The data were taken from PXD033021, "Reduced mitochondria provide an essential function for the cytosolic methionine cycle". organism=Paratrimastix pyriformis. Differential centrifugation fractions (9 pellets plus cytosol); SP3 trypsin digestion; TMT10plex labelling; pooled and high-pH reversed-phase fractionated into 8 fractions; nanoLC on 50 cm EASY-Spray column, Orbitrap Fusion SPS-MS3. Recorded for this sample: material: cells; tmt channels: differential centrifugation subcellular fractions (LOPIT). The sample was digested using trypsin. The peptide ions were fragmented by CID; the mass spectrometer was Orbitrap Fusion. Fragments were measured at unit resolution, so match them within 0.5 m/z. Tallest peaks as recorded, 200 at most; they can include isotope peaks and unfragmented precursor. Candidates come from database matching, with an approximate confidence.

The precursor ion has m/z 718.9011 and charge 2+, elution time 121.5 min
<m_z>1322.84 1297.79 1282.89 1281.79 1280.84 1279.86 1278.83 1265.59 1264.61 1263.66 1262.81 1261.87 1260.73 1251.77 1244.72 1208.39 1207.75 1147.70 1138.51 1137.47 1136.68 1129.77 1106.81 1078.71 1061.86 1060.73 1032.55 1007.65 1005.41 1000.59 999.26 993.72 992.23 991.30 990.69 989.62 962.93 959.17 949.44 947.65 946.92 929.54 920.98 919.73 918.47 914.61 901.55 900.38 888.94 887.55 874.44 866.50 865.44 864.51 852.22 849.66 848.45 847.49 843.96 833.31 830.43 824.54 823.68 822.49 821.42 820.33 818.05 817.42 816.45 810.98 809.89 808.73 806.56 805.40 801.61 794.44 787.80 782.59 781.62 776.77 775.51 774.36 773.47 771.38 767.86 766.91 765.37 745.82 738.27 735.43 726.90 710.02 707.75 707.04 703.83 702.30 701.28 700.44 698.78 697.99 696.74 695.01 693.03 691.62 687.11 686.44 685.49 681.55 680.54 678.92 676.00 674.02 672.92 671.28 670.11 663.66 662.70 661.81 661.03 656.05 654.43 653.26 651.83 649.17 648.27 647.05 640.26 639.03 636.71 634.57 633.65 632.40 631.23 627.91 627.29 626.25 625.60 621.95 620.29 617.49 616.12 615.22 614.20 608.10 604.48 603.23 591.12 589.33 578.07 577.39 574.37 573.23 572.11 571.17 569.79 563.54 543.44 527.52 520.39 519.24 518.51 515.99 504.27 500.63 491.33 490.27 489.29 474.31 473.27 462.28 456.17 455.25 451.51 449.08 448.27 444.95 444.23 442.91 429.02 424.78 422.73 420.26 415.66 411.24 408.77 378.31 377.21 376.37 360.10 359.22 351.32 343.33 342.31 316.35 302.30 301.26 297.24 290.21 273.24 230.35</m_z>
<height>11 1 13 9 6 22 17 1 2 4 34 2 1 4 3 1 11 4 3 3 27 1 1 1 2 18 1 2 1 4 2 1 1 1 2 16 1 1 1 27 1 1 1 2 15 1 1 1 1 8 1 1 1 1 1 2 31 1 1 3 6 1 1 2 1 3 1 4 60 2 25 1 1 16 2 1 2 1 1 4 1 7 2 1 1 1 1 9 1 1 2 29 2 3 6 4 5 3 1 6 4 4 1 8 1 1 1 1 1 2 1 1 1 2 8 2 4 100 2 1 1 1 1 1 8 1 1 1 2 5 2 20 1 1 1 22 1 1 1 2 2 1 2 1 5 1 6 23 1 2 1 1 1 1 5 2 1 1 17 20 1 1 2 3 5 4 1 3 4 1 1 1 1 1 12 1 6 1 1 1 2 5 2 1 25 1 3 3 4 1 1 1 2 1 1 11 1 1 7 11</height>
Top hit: [TMT6plex]-AFALSEVLSDR (confident, 99%)
PTMs: a TMT 6/10/11-plex tag on the N-terminus
Calculated mass: 1435.7874 Da
Precursor mass error: +0.2 ppm
Cleavages seen: 9 of 10
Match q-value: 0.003
Protein's organism: Paratrimastix pyriformis
Residues the ladder does not order: S5-E6
Peak labels: 273.24 is a1, 301.26 is b1, 377.21 is y3, 378.31 is y3 M+1, 420.26 is a2, 448.27 is b2, 449.08 is b2 M+1, 473.27 is y4-NH3, 490.27 is y4, 491.33 is a3, 519.24 is b3, 589.33 is y5, 604.48 is a4, 632.40 is b4, 700.44 is y6-H2O, 710.02 is precursor-H2O++, 805.40 is y7, 806.56 is y7 M+1, 830.43 is b6-H2O, 848.45 is b6, 918.47 is y8, 947.65 is b7, 989.62 is y9, 990.69 is y9 M+1, 1060.73 is b8, 1061.86 is b8 M+1, 1136.68 is y10, 1147.70 is b9, 1244.72 is b10-H2O, 1262.81 is b10, 1263.66 is b10 M+1